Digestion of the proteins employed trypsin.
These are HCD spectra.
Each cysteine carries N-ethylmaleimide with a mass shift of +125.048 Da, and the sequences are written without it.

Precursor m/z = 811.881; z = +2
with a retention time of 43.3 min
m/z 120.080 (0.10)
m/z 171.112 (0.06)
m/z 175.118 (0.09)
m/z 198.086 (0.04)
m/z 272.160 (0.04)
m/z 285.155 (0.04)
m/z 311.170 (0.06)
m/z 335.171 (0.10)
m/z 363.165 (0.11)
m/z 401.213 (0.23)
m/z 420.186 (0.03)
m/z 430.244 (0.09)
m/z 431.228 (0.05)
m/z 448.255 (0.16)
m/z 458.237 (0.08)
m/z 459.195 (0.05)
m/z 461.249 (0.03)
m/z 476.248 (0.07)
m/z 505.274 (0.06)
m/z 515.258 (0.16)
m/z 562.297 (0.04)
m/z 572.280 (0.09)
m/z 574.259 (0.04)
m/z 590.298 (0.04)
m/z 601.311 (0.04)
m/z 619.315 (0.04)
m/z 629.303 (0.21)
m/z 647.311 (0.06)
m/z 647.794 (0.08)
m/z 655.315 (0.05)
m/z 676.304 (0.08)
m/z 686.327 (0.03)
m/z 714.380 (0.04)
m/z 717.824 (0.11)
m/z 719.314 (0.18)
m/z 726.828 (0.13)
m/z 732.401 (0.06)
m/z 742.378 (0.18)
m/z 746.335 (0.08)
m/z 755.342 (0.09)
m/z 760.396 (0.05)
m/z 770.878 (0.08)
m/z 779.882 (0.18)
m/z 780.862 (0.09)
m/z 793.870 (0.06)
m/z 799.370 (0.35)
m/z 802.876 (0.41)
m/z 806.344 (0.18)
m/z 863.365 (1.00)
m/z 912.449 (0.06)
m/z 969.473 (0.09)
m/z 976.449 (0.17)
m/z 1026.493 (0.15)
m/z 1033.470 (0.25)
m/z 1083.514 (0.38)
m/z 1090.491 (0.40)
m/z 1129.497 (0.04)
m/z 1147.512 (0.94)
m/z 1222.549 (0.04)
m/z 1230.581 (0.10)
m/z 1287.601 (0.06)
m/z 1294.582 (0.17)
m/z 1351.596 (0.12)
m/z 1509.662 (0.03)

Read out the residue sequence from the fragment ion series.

Precursor neutral mass is 1621.747 Da (m/z 811.881, charge state 2+).

y fragments, read from the C-terminus, starting with one water and one proton (19.018):
y1 175.118: +156.100 = R
y3 401.213: +226.095 = perhaps E + P (order unknown)
y4 515.258: +114.045 = N
y6 719.314: +204.056 = perhaps G + M(+15.99) (order unknown)
y7 806.344: +87.030 = S
y8 863.365: +57.021 = G
y9 976.449: +113.084 = L/I
y10 1033.470: +57.021 = G
y11 1090.491: +57.021 = G
y12 1147.512: +57.021 = G
y13 1294.582: +147.070 = F
y14 1351.596: +57.014 = G
y16 1509.662: +158.066 = perhaps A + S, or G + T (order unknown)
Delta (MH+ - last y): 113.09 = L/I

b ions read from the N-terminal end; the starting point is a proton (1.007):
b2 171.112: +170.105 = perhaps A + V, or G + L/I (order unknown)
b3 272.160: +101.048 = T
b5 476.248: +204.088 = perhaps F + G (order unknown)
b 647.311: +171.063 = perhaps G + N (order unknown)
b 760.396: +113.085 = L/I
b 1222.549: +462.153 = a gap that this step does not resolve
Final b -> MH+ less water: 382.20 = a gap that this step does not resolve

Joining the ladders at b 171.112 and y 1509.662: 57.01 = G

So far the sequence reads LGTGFGGGLGS{204.056}N{226.095}R, with masses in place of the unread parts. I and L are not distinguished.

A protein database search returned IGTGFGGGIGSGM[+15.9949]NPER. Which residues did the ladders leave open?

204.056 Da is GM[+15.9949], whose residues add up to 204.057.
226.095 Da is PE, whose residues add up to 226.095.
Its calculated mass is 1621.752 Da, and the precursor gives 1621.747.

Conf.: very strong
Peak identities: 120.080: immonium F, 171.112: b2, 175.118: y1, 272.160: b3, 285.155: internal-GGGI, 311.170: b4-H2O, 363.165: internal-GTGF, 401.213: y3, 448.255: a5, 458.237: b5-H2O, 476.248: b5, 515.258: y4, 572.280: b7-H2O, 574.259: y12++, 619.315: a8, 629.303: b8-H2O, 647.311: b8, 647.794: y13++, 655.315: y6-CH4SO, 676.304: y14++, 717.824: y15-H2O++, 719.314: y6, 726.828: y15++, 732.401: a9, 742.378: b9-H2O, 746.335: y16-H2O++, 755.342: y16++, 760.396: b9, 779.882: p-CH4SO++, 799.370: y8-CH4SO, 802.876: p-H2O++, 806.344: y7, 863.365: y8, 912.449: y9-CH4SO, 969.473: y10-CH4SO, 976.449: y9, 1026.493: y11-CH4SO, 1033.470: y10, 1083.514: y12-CH4SO, 1090.491: y11, 1129.497: y12-H2O, 1147.512: y12, 1222.549: b14, 1230.581: y13-CH4SO, 1287.601: y14-CH4SO, 1294.582: y13, 1351.596: y14, 1509.662: y16